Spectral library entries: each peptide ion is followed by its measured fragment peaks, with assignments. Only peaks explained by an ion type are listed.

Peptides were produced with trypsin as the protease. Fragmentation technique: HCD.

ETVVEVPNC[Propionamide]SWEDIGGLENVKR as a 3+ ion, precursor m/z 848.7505
175.119 <694> "y1"
203.102 <209> "a2"
213.087 <999> "b2-H2O"
228.134 <189> "int IGG"
231.097 <251> "b2"
303.213 <167> "y2"
311.171 <236> "int VPN"
312.154 <796> "b3-H2O"
328.187 <211> "int VVE"
330.166 <226> "b3"
386.149 <261> "int PNC[Propionamide]"
411.221 <347> "b4-H2O"
429.235 <97> "b4"
473.181 <150> "int PNC[Propionamide]S"
516.327 <220> "y4"
645.364 <113> "y5"
815.477 <199> "y7"
855.478 <82> "y8-NH3"
872.496 <684> "y8"
944.456 <179> "y16²⁺"
985.581 <500> "y9"
1100.615 <318> "y10"
1229.649 <280> "y11"
1415.729 <222> "y12"
1502.757 <188> "y13"
1503.752 <231> "y13 13C"
1676.784 <142> "y14"
1790.870 <78> "y15"
P(correct): 85%